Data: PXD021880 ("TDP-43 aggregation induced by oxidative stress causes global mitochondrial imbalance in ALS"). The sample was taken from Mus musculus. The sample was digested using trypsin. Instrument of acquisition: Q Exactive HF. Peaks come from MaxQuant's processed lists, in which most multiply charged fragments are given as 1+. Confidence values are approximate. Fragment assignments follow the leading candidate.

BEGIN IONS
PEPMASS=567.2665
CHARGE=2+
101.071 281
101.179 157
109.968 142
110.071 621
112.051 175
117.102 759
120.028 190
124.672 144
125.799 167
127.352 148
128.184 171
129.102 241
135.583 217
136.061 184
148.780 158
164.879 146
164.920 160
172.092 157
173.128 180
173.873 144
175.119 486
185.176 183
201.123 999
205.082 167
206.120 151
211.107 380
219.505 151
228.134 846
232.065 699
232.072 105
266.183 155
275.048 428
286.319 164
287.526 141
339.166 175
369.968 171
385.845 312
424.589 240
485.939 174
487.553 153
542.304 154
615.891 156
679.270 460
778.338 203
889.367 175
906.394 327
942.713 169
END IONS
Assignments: 175.119 y1; 679.270 y5; 778.338 y6; 906.394 y7; 228.134 b2; 889.367 y7-NH3; 211.107 b2-NH3; 339.166 b3-NH3; 101.071 imm(Q)
Top candidate: VQQVEDEMR [99%]
Elemental formula: C45H76N14O18S | Mass error: +0.2 ppm | Matched intensity: 27% | Bond coverage: 4 of 8 | From protein: Leucine-rich repeat and coiled-coil domain-containing protein 1 (Lrrcc1, Q69ZB0) | Protein's organism: Mus musculus